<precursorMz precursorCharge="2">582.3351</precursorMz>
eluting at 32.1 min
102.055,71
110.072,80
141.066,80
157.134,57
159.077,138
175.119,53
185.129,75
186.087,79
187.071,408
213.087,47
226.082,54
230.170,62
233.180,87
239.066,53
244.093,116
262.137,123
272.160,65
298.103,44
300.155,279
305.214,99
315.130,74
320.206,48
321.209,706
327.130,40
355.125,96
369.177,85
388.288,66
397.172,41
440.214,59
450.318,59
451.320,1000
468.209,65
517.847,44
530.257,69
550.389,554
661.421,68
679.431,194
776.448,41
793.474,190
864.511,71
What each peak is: {"102.055": "imm(E)", "157.134": "int(LA-CO)", "159.077": "a2", "185.129": "int(LA)", "186.087": "int(AN)", "187.071": "b2", "226.082": "int(NE-H2O)", "244.093": "int(NE)", "272.160": "a3", "300.155": "b3", "305.214": "whole tag", "315.130": "int(ANE)", "451.320": "y1", "468.209": "b5-NH3", "550.389": "y2", "661.421": "y3-H2O", "679.431": "y3", "776.448": "y4-NH3", "793.474": "y4", "864.511": "y5"}
Rank 1: GELANEVK[TMTpro] (confidence 99%)
Modified residues: a TMTpro tag on K8 | Elemental formula: C44[13C]7H87N11[15N]2O17 | Calculated monoisotopic mass: 1162.6518 Da | Explained intensity: 66% | Cleavages seen: 6 of 7 | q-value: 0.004 | Protein match: Myosin-9 (MYH9, P35579) | Protein positions: 1227-1234 | Taxon: Homo sapiens | Order not shown by the fragments: G1-E2

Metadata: The sample was obtained from Homo sapiens. PC3 cells treated with gemfibrozil or DMSO, heat-challenged at several temperatures, soluble proteins digested, TMT16 labelled and pooled per temperature, fractionated offline, analysed on a Q Exactive. Conditions of this sample: strain: PC3; fraction: 17. enzyme=trypsin. Mass spectrometer: Q Exactive. Fragmentation method: HCD.